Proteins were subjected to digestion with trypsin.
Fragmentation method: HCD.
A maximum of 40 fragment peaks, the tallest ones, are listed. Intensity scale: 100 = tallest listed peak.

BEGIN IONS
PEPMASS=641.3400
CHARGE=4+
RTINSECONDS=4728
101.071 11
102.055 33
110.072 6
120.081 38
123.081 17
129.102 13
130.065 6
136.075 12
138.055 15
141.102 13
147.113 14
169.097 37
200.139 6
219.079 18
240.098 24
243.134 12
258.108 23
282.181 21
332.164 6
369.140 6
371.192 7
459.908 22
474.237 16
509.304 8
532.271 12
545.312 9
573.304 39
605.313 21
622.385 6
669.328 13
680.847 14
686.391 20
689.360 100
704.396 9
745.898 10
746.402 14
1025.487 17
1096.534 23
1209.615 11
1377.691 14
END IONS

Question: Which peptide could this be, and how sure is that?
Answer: AM[Oxidation]LAAVLEQELPALAENLHQEQK
ID confidence: very strong
Alternatives: none

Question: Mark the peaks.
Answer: immonium Q at 101.071, immonium E at 102.055, immonium H at 110.072, y1-H2O+ at 129.102, internal PA-CO at 141.102, y1+ at 147.113, internal PA at 169.097, b2+ at 219.079, internal EQ-H2O at 240.098, internal LE at 243.134, internal EQ at 258.108, internal LPA at 282.181, b3+ at 332.164, internal LEQ at 371.192, y12+++ at 459.908, b5+ at 474.237, b6-CH4SO+ at 509.304, y4+ at 532.271, a6+ at 545.312, b6+ at 573.304, y10++ at 605.313, y5+ at 669.328, y12-NH3++ at 680.847, b7+ at 686.391, y12++ at 689.360, y13++ at 745.898, y13++ iso1 at 746.402, y8+ at 1025.487, y9+ at 1096.534, y10+ at 1209.615, y12+ at 1377.691

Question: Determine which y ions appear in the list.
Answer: y1, y4, y5, y8, y9, y10, y12 and y13.

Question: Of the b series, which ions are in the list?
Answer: b2, b3, b5, b6 and b7.